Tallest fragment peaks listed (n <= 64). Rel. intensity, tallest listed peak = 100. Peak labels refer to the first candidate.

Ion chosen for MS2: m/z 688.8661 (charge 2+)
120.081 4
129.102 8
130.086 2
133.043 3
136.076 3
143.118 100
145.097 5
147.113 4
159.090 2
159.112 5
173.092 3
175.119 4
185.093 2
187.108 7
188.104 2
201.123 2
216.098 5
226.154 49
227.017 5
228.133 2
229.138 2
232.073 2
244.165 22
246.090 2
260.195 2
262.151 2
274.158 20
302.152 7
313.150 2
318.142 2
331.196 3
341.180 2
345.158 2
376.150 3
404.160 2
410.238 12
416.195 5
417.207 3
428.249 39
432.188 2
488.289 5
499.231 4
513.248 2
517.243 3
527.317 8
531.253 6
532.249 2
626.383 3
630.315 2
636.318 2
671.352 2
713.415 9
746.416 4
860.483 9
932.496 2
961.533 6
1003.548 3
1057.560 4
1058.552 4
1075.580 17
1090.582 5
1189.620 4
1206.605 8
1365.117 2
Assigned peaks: y1 at 147.113 | y2 at 244.165 | y3 at 331.196 | y4 at 428.249 | y5 at 527.317 | y6 at 626.383 | y7 at 713.415 | y8 at 860.483 | y9 at 961.533 | y10 at 1075.580 | y11 at 1206.605 | b2 at 302.152 | b3 at 416.195 | b4 at 517.243 | y1-H2O at 129.102 | y1-NH3 at 130.086 | y2-H2O at 226.154 | y4-H2O at 410.238 | y10-H2O at 1057.560 | y10-NH3 at 1058.552 | b4-H2O at 499.231 | a1 at 143.118 | a2 at 274.158 | int. SV-CO at 159.112 | int. PS at 185.093 | int. SV at 187.108 | int. NT-CO at 188.104 | int. NT at 216.098 | int. MN at 246.090 | immonium F at 120.081
Best match: [Carbamidomethyl]-IMNTFSVVPSPK
Confidence: 0.85
Molecular formula: C62H101N15O18S
Calculated monoisotopic mass: 1375.7170 Da
Cleavages seen: 11 of 11
Stretches of unproven order: none

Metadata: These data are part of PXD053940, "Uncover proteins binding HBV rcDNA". Sample organism: Homo sapiens. Sample details: strain: HepG2-NTCP-K7; material: cell extract; time: 5 min; extract: streptavidin bead pull-down, urea elution. The digest was prepared with trypsin. Instrument: Orbitrap Exploris 480; fragmentation: HCD.